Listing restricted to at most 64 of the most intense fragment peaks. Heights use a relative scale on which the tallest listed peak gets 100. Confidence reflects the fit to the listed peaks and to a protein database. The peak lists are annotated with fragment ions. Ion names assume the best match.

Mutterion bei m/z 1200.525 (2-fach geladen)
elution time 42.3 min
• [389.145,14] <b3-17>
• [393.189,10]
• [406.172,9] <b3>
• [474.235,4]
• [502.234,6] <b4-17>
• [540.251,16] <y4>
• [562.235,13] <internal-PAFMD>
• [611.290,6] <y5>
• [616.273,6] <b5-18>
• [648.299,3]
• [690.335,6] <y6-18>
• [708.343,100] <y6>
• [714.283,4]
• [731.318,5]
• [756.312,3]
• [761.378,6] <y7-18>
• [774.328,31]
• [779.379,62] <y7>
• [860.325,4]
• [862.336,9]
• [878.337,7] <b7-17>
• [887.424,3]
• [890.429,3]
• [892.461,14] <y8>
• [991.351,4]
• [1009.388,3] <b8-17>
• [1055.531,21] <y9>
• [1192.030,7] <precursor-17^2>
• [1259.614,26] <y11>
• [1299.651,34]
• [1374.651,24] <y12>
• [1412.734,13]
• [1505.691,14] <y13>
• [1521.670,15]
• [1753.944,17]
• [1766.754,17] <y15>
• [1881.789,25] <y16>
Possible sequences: {"QYNLDNM(ox)MDGFYIAPAFMDK": "70%", "QYNLDNMM(ox)DGFYIAPAFMDK": "25%"}
Observed mass: 2399.035 Da
Likely co-fragmented peptide: QYADAVIEVLPTTLIPDDNEGK/2 at m/z 1201.12, with b6 648.299, y7 774.328, b8 890.429, y12 1299.651, y13 1412.734

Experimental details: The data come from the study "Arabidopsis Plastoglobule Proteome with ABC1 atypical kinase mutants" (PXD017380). Organism(s): Arabidopsis thaliana. Conditions of this sample: strain: Col-0; time: 2.5 weeks growth; medium: soil, 16 hour photoperiod. Protein digestion was performed with trypsin. The mass spectrometer was Q Exactive.